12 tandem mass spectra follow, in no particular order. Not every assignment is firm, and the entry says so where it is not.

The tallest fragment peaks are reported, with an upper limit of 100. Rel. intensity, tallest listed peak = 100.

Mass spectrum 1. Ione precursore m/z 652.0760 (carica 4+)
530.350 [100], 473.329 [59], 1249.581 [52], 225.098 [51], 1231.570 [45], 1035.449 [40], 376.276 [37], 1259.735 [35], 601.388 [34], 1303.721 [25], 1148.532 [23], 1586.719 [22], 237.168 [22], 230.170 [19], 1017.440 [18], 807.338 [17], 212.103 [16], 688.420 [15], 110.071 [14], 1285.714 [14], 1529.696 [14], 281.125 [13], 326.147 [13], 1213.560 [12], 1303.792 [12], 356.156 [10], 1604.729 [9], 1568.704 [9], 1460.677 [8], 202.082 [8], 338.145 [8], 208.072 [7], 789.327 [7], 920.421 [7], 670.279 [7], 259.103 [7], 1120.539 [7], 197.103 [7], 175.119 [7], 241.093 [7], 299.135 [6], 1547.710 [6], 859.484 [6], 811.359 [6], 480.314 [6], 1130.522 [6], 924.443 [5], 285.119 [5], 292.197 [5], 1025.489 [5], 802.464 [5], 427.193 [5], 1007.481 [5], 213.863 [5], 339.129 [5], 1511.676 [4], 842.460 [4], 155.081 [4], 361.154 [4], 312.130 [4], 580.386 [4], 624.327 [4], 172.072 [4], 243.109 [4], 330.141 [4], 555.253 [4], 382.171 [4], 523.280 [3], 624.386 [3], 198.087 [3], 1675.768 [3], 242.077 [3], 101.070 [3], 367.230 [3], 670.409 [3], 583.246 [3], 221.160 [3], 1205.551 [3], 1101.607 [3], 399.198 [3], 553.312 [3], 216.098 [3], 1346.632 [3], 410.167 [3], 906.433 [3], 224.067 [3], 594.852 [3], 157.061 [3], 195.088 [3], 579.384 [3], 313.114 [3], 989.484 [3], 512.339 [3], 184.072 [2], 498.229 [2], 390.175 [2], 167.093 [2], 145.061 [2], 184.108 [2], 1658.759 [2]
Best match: SHTSEGAHLDITPNSGAAGNSAGPK[+229.1629], probability 99%
Modified residues: a TMT 6/10/11-plex tag on K25; Molecular formula: C105[13C]4H174N33[15N]O40; Explained intensity: 75%; Bond coverage: 20 of 24
Annotation:
376.276  y1+
473.329  y2+
237.168  y2++
530.350  y3+
601.388  y4+
688.420  y5+
802.464  y6+
859.484  y7+
225.098  b2+
326.147  b3+
670.279  b7+
807.338  b8+
920.421  b9+
1035.449  b10+
1148.532  b11+
1249.581  b12+
1346.632  b13+
1460.677  b14+
1547.710  b15+
1604.729  b16+
1675.768  b17+
512.339  y3-H2O+
670.409  y5-H2O+
842.460  y7-NH3+
198.087  b4-H2O++
789.327  b8-H2O+
1017.440  b10-H2O+
1130.522  b11-H2O+
1231.570  b12-H2O+
1529.696  b15-H2O+
1586.719  b16-H2O+
197.103  a2+
1120.539  a11+
145.061  int SG
155.081  int GP
172.072  int GN
184.072  int NS-H2O
184.108  int PN-CO
202.082  int NS
212.103  int PN
216.098  int SGA
241.093  int NSG-H2O
243.109  int AGN
259.103  int NSG
281.125  int PNS-H2O
299.135  int PNS
330.141  int NSGA
356.156  int PNSG
427.193  int PNSGA
498.229  int PNSGAA
110.071  imm(H)
230.170  tag ion

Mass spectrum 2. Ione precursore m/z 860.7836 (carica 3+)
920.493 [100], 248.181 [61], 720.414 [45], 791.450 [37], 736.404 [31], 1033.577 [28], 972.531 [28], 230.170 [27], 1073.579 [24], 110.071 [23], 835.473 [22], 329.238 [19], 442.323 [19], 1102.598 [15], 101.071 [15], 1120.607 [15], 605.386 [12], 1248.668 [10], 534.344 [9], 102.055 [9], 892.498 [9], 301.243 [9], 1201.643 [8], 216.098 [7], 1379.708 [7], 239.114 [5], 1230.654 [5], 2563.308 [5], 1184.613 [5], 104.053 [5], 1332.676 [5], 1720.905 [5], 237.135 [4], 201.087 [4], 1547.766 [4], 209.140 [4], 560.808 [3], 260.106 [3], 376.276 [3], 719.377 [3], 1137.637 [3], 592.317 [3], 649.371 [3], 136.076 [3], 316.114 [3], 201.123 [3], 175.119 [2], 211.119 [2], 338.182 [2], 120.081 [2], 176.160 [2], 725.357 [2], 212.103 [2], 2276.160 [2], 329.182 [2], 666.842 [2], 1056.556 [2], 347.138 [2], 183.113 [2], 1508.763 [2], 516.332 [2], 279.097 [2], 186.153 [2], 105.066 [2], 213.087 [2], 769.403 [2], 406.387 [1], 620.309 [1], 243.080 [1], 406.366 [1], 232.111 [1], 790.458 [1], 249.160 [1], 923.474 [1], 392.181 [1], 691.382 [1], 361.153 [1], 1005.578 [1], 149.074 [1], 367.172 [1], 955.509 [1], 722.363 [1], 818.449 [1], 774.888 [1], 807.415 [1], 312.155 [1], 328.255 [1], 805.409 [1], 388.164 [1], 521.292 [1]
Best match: [+229.1629]-VLYDAELSQM[+15.9949]QTHVSDTSVVL, probability 65% / [+229.1629]-VLYDAELSQMQTH[+15.9949]VSDTSVVL, probability 15%
Annotation for the first candidate:
329.238  b1+
442.323  b2+
605.386  b3+
720.414  b4+
791.450  b5+
920.493  b6+
1033.577  b7+
1120.607  b8+
1248.668  b9+
1102.598  b8-H2O+
1230.654  b9-H2O+
301.243  a1+
892.498  a6+
1005.578  a7+
183.113  int LS-H2O
201.087  int AE
201.123  int LS
209.140  int HV-CO
211.119  int TH-CO
216.098  int SQ
237.135  int HV
239.114  int TH
279.097  int YD
316.114  int DAE
329.182  int LSQ
338.182  int THV
367.172  int QTH
392.181  int LYD
101.071  imm(Q)
102.055  imm(E)
104.053  imm(M)
110.071  imm(H)
136.076  imm(Y)
230.170  tag ion

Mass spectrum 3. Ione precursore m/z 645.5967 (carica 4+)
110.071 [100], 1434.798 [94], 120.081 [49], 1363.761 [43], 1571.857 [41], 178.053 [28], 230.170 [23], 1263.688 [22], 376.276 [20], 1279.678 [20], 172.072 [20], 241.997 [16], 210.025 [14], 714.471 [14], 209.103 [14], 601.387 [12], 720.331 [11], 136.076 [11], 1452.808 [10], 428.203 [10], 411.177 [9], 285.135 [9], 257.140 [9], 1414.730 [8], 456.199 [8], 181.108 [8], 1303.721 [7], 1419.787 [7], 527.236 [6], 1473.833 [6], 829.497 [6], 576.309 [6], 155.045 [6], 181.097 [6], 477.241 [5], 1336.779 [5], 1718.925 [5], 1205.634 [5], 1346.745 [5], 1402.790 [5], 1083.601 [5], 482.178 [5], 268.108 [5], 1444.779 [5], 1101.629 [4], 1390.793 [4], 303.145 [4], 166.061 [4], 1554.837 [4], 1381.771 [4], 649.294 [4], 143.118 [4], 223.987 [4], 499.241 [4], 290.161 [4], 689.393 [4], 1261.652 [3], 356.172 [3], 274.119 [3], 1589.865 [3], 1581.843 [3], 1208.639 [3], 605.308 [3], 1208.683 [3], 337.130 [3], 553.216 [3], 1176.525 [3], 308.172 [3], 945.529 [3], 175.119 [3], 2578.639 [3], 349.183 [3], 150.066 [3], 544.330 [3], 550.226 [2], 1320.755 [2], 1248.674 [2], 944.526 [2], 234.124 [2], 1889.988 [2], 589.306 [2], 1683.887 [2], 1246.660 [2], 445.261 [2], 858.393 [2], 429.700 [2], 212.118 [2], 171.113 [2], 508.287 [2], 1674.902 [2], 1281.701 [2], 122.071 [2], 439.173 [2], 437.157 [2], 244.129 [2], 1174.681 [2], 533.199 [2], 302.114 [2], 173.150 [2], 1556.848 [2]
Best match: [+229.1629]-TEELN[+0.9840]K[+229.1629]EVASNSELVQSSR, probability 80%
Annotation:
175.119  y1+
349.183  y3+
477.241  y4+
576.309  y5+
689.393  y6+
589.306  b3+
1174.681  b6+
1303.721  b7+
1402.790  b8+
1473.833  b9+
1674.902  b11+
230.170  tag ion

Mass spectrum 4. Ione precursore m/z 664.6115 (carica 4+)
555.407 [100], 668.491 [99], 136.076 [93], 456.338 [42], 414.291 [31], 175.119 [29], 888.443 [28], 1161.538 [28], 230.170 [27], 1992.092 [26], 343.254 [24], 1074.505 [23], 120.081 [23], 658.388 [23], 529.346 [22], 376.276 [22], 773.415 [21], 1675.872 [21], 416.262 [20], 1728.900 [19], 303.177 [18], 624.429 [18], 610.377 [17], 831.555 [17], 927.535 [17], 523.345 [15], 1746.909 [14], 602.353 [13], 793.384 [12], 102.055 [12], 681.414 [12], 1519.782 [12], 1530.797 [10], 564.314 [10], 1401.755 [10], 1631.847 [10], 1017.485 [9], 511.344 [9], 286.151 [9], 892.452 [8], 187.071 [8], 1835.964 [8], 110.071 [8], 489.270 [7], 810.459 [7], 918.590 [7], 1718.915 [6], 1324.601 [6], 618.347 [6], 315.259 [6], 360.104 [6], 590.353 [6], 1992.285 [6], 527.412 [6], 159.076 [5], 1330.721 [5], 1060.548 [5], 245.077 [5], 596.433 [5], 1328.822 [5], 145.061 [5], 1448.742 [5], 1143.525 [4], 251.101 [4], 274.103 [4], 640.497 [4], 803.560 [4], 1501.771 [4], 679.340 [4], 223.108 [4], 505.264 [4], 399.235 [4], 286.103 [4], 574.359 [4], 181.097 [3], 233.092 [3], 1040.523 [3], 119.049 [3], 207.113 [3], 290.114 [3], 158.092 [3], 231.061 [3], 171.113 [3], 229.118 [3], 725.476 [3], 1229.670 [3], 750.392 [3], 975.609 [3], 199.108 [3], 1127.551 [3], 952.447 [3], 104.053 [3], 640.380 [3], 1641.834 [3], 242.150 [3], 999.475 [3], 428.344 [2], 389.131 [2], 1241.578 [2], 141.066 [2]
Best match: none found

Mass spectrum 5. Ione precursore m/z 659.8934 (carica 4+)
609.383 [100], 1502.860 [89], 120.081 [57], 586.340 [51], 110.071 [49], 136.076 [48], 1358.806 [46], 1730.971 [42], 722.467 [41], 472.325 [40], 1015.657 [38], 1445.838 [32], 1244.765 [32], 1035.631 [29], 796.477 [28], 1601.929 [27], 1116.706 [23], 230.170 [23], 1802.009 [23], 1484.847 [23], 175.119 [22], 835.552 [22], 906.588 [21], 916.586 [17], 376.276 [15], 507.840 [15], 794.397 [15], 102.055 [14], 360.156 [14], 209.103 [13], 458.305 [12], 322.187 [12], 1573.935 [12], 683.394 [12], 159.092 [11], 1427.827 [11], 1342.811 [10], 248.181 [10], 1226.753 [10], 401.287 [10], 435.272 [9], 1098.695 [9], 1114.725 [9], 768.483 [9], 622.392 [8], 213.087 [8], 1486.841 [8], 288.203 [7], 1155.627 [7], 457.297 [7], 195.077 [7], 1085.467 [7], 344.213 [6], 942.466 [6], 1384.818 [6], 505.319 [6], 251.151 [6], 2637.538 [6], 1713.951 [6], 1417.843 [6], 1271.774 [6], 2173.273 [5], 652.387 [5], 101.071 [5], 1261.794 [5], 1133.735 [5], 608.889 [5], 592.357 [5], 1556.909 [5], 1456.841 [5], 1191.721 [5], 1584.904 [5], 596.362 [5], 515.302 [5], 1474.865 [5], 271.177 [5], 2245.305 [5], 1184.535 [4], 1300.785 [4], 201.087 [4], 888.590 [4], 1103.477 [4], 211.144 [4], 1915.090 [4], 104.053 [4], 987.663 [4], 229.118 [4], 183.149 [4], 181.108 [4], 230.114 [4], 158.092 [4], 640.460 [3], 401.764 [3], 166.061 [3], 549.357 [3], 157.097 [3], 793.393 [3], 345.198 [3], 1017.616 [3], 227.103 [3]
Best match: [+229.1629]-N[+0.9840]K[+229.1629]TLVTQNSGVEALIHAILR, probability 75%
Annotation:
175.119  y1+
288.203  y2+
401.287  y3+
472.325  y4+
609.383  y5+
722.467  y6+
835.552  y7+
906.588  y8+
1035.631  y9+
1191.721  y11+
596.362  y11++
345.198  b1+
916.586  b4+
1015.657  b5+
1116.706  b6+
1244.765  b7+
1358.806  b8+
1445.838  b9+
1502.860  b10+
1601.929  b11+
1730.971  b12+
1802.009  b13+
1915.090  b14+
158.092  y1-NH3+
271.177  y2-NH3+
592.357  y5-NH3+
1017.616  y9-H2O+
1098.695  b6-H2O+
1226.753  b7-H2O+
1427.827  b9-H2O+
1484.847  b10-H2O+
1584.904  b11-NH3+
1713.951  b12-NH3+
888.590  a4+
987.663  a5+
1417.843  a9+
1474.865  a10+
1573.935  a11+
157.097  int GV
181.108  int HA-CO
201.087  int EA
209.103  int HA
229.118  int VE
230.114  int TQ
251.151  int IH
322.187  int IHA
435.272  int ALIH
101.071  imm(Q)
102.055  imm(E)
110.071  imm(H)
230.170  tag ion

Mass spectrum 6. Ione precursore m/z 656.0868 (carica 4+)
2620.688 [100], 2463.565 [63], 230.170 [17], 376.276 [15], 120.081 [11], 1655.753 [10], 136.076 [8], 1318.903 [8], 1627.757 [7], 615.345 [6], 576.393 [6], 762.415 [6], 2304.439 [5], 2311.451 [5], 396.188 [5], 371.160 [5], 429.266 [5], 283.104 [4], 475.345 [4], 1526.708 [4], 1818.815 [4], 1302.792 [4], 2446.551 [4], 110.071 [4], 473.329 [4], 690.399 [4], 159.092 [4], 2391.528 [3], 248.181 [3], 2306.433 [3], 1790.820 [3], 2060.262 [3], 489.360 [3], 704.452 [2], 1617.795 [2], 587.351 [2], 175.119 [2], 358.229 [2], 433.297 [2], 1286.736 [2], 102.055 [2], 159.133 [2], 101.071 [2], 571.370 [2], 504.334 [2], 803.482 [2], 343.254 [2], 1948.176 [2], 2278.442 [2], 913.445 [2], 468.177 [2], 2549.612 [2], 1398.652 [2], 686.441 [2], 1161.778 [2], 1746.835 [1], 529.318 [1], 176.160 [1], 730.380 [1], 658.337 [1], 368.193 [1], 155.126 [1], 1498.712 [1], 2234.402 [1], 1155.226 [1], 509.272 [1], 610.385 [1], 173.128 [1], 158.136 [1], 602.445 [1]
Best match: [+229.1629]-QAWFIENEEQEYVQTVK[+229.1629] and a sodium ion in place of a proton (+21.982 Da), position not fixed by the fragments, probability 90%
Annotation:
376.276  y1+
475.345  y2+
576.393  y3+
704.452  y4+
1617.795  y11+
1746.835  y12+
358.229  b1+
429.266  b2+
615.345  b3+
762.415  b4+
1398.652  b9+
1526.708  b10+
1655.753  b11+
1818.815  b12+
686.441  y4-H2O+
587.351  a3+
1498.712  a10+
1627.757  a11+
1790.820  a12+
101.071  imm(Q)
102.055  imm(E)
120.081  imm(F)
136.076  imm(Y)
159.092  imm(W)
230.170  tag ion

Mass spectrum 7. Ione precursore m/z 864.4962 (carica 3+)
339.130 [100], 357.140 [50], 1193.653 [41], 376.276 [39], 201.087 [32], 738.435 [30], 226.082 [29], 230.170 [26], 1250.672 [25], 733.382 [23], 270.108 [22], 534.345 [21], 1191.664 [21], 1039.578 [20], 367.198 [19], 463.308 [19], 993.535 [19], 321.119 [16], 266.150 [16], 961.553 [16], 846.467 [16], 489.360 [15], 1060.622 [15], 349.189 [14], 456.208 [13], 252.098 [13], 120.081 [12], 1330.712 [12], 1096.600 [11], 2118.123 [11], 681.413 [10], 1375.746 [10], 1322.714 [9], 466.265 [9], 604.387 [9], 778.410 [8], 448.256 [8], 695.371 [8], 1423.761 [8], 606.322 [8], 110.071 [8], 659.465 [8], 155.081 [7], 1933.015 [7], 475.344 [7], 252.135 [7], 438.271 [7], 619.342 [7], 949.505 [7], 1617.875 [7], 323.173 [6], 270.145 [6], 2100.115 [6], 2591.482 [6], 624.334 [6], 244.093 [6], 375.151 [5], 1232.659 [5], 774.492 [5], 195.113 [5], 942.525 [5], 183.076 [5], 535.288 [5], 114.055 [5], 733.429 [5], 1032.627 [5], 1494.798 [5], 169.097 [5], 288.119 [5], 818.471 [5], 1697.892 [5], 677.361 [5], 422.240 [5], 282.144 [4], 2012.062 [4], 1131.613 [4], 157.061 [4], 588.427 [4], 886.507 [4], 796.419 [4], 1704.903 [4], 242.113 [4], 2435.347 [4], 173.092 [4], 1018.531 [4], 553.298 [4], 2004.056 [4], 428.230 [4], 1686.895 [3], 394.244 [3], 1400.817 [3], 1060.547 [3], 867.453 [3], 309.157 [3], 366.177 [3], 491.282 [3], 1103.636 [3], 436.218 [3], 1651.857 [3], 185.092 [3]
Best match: [+229.1629]-MNK[+229.1629]EVMPSIQ[+0.9840]SLDALVK[+229.1629], probability 99%
Modified residues: a TMT 6/10/11-plex tag on the N-terminus, a TMT 6/10/11-plex tag on K3, deamidation on Q10 and a TMT 6/10/11-plex tag on K17; Molecular formula: C106[13C]12H202N23[15N]3O33S2; Explained intensity: 18%; Bond coverage: 11 of 16
Annotation:
376.276  y1+
475.344  y2+
588.427  y3+
659.465  y4+
774.492  y5+
1400.817  y11+
961.553  b4+
1060.622  b5+
1191.664  b6+
1375.746  b8+
1617.875  b10+
1704.903  b11+
1933.015  b13+
2004.056  b14+
1686.895  b11-H2O+
2100.115  b15-NH3+
1032.627  a5+
2591.482  parent+
230.170  tag ion

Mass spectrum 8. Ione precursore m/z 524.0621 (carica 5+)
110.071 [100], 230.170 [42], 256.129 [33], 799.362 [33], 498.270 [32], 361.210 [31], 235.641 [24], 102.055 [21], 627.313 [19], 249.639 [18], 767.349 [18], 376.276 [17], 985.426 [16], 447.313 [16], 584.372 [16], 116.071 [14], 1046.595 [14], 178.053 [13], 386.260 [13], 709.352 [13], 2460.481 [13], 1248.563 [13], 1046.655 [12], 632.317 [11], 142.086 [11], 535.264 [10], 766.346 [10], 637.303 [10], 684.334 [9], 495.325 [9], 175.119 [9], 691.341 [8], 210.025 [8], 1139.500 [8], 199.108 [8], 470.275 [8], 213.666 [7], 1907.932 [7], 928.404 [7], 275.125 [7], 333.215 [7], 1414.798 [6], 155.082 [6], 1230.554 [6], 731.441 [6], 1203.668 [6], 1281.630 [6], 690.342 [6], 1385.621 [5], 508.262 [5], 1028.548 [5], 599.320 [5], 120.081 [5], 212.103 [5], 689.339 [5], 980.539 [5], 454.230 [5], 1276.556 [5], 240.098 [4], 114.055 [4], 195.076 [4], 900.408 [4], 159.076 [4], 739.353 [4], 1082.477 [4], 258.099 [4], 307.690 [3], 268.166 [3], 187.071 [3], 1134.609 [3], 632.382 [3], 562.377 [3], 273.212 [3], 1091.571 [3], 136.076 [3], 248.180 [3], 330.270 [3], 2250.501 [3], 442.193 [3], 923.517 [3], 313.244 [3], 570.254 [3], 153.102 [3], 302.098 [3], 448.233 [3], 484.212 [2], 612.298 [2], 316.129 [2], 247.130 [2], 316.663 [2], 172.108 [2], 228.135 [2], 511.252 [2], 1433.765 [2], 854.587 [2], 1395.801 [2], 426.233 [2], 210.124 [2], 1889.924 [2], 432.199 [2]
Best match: [+229.1629]-MHEGDEGPGHHHK[+229.1629]PGLGEGT[-18.0106]P, probability 80% / [+229.1629]-MHEGDEGPGHHHK[+229.1629]PGLGE[-18.0106]GTP, probability 10%
Annotation for the first candidate:
116.071  y1+
199.108  y2+
256.129  y3+
442.193  y5+
612.298  y7+
709.352  y8+
1203.668  y10+
361.210  b1+
498.270  b2+
249.639  b2++
627.313  b3+
684.334  b4+
799.362  b5+
928.404  b6+
985.426  b7+
1082.477  b8+
1139.500  b9+
570.254  b9++
1276.556  b10+
1907.932  b13+
691.341  y8-H2O+
484.212  b7-H2O++
1889.924  b13-H2O+
333.215  a1+
470.275  a2+
599.320  a3+
900.408  a6+
1248.563  a10+
155.082  int GP
159.076  int EG-CO
187.071  int EG
212.103  int GPG
228.135  int GLG
247.130  int HH-CO
268.166  int PGL
275.125  int HH
302.098  int EGD
454.230  int PGLGE
495.325  int HK[+229.1629]
511.252  int PGLGEG
632.382  int HHK[+229.1629]
923.517  int PGHHHK[+229.1629]
102.055  imm(E)
110.071  imm(H)
230.170  tag ion

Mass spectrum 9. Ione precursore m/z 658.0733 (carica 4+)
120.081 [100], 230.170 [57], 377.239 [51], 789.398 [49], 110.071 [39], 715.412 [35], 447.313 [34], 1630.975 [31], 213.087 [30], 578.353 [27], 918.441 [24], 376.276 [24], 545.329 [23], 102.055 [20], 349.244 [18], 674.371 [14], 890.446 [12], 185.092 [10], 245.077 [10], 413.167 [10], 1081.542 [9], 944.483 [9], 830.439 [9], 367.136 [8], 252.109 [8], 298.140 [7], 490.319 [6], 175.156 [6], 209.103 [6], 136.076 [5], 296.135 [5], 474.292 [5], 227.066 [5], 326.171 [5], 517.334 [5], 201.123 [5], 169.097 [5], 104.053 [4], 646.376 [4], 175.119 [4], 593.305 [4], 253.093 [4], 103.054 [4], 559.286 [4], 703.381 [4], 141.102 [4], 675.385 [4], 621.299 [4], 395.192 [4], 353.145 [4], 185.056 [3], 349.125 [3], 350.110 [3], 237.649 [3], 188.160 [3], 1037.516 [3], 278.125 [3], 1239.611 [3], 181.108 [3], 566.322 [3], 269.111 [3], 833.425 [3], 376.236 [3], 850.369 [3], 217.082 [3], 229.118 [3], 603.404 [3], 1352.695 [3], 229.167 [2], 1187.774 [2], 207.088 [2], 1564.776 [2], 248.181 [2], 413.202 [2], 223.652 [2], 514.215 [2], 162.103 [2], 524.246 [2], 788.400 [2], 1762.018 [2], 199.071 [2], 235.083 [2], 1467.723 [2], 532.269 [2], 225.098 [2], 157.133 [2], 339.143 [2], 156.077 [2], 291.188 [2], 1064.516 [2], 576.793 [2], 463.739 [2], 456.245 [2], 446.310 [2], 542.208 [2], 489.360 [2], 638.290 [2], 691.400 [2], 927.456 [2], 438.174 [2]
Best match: [+229.1629]-FPAEDEFPDLSAHNN[+0.9840]HMAK[+229.1629], probability 98%
Modified residues: a TMT 6/10/11-plex tag on the N-terminus, deamidation on N15 and a TMT 6/10/11-plex tag on K19; Molecular formula: C111[13C]8H175N27[15N]2O36S; Explained intensity: 82%; Bond coverage: 18 of 18
Annotation:
376.276  y1+
447.313  y2+
578.353  y3+
715.412  y4+
830.439  y5+
944.483  y6+
1081.542  y7+
576.793  y8++
1239.611  y9+
1352.695  y10+
1467.723  y11+
1564.776  y12+
377.239  b1+
474.292  b2+
545.329  b3+
674.371  b4+
789.398  b5+
918.441  b6+
927.456  y6-NH3+
1064.516  y7-NH3+
349.244  a1+
517.334  a3+
646.376  a4+
890.446  a6+
141.102  int PA-CO
169.097  int PA
181.108  int AH-CO
185.092  int PD-CO
201.123  int LS
209.103  int AH
213.087  int PD
217.082  int ED-CO
225.098  int N[+0.9840]H-CO
227.066  int ED-H2O
229.118  int DL
245.077  int ED
252.109  int HN
253.093  int N[+0.9840]H
278.125  int SAH-H2O
296.135  int SAH
298.140  int PAE
326.171  int PDL
367.136  int HNN[+0.9840]
413.167  int PAED
413.202  int PDLS
438.174  int AHNN[+0.9840]
542.208  int PAEDE
621.299  int PDLSAH
102.055  imm(E)
104.053  imm(M)
110.071  imm(H)
120.081  imm(F)
230.170  tag ion

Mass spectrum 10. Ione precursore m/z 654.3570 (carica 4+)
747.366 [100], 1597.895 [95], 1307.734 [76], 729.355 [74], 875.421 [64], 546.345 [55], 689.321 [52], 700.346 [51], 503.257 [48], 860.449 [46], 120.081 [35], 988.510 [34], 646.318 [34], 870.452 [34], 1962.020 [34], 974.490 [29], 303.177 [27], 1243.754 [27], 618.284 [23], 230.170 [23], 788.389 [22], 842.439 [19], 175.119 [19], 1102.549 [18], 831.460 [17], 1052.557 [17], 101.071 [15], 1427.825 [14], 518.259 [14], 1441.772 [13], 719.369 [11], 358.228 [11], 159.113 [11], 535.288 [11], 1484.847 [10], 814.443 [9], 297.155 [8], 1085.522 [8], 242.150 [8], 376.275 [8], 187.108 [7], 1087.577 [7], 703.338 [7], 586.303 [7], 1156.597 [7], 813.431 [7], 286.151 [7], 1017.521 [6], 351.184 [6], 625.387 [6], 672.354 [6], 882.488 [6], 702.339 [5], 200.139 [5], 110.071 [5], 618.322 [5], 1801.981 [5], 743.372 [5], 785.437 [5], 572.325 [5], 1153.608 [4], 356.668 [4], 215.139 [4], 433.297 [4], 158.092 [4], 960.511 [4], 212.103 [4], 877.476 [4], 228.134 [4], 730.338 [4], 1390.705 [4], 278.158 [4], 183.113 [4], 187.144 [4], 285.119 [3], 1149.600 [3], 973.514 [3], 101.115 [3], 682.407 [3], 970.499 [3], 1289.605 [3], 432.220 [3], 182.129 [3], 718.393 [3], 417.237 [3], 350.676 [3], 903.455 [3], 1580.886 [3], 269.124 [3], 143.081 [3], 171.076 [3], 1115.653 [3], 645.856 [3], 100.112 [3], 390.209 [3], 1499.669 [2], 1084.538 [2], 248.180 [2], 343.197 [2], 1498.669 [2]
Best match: [+229.1629]-GEP[+15.9949]GNIGFP[+15.9949]GPK[+229.1629]GPTGDP[+15.9949]GK[+229.1629], probability 70%
Annotation:
376.275  y1+
433.297  y2+
546.345  y3+
718.393  y5+
973.514  y8+
1427.825  y10+
1484.847  y11+
1597.895  y12+
1801.981  y14+
586.303  b4+
700.346  b5+
813.431  b6+
870.452  b7+
1017.521  b8+
351.184  y5-NH3++
672.354  a5+
785.437  a6+
285.119  int P[+15.9949]GN
625.387  int P[+15.9949]GPK[+229.1629]
682.407  int P[+15.9949]GPK[+229.1629]G
120.081  imm(F)
230.170  tag ion

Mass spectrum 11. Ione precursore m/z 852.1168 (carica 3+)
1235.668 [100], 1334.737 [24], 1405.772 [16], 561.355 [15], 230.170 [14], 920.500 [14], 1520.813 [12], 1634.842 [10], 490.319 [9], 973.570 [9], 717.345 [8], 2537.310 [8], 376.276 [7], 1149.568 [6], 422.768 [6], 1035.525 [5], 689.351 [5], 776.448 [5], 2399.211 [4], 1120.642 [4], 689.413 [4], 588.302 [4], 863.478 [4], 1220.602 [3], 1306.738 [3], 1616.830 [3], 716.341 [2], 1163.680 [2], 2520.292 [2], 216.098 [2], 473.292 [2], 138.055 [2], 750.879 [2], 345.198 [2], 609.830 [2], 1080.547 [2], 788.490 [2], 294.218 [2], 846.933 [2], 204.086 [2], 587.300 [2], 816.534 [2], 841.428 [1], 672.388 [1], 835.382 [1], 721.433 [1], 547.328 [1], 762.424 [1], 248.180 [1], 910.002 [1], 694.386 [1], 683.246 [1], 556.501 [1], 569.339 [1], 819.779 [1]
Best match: [+229.1629]-K[+229.1629]QEEFDVANN[+0.9840]GSSQANK[+229.1629], probability 99%
Modified residues: a TMT 6/10/11-plex tag on the N-terminus, a TMT 6/10/11-plex tag on K1, deamidation on N10 and a TMT 6/10/11-plex tag on K17; Molecular formula: C100[13C]12H179N26[15N]3O38; Explained intensity: 78%; Bond coverage: 15 of 16
Annotation:
376.276  y1+
490.319  y2+
561.355  y3+
689.413  y4+
776.448  y5+
863.478  y6+
920.500  y7+
1035.525  y8+
1149.568  y9+
1220.602  y10+
294.218  b1++
422.768  b3++
973.570  b4+
1120.642  b5+
1235.668  b6+
1334.737  b7+
1405.772  b8+
1634.842  b10+
473.292  y2-NH3+
672.388  y4-NH3+
609.830  b6-NH3++
694.386  b8-H2O++
1616.830  b10-H2O+
816.534  a3+
1306.738  a7+
216.098  int SQ
230.170  tag ion

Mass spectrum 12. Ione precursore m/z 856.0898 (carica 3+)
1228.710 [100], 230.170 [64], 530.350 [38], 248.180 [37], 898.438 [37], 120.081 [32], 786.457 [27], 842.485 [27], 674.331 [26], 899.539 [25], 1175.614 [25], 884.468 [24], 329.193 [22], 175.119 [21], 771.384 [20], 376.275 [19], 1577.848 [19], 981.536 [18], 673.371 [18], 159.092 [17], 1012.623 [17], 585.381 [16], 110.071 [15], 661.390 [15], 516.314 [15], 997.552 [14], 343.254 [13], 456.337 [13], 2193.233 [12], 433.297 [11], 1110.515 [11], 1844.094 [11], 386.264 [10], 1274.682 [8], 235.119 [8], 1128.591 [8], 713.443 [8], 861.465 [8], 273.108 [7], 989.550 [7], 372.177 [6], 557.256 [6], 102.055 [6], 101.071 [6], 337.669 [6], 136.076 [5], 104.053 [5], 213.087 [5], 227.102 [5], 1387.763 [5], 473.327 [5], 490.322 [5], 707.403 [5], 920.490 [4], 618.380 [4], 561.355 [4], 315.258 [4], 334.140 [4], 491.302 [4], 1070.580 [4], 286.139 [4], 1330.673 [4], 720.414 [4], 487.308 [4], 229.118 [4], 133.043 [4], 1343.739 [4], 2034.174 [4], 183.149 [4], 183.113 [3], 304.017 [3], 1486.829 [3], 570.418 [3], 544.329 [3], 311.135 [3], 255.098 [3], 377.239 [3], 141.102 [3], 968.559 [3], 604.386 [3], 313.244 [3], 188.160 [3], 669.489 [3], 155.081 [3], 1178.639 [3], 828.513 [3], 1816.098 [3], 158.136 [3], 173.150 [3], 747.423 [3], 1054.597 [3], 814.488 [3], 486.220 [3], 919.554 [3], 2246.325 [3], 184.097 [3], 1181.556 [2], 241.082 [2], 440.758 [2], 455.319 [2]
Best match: [+229.1629]-DSQNPLLMWAAPDPATGQN[+0.9840]GPR, probability 90%
Modified residues: a TMT 6/10/11-plex tag on the N-terminus and deamidation on N19; Molecular formula: C108[13C]4H173N30[15N]O36S; Explained intensity: 26%; Bond coverage: 10 of 21
Annotation:
175.119  y1+
329.193  y3+
898.438  y9+
1110.515  y11+
1181.556  y12+
674.331  b4+
771.384  b5+
884.468  b6+
997.552  b7+
1128.591  b8+
101.071  imm(Q)
104.053  imm(M)
159.092  imm(W)
230.170  tag ion

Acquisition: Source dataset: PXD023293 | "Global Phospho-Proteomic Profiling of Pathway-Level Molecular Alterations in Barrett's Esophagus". Sample from Homo sapiens. enzyme=trypsin. Data were collected on Q Exactive HF-X. Fragment peaks have been charge-reduced to 1+ wherever their charge could be determined.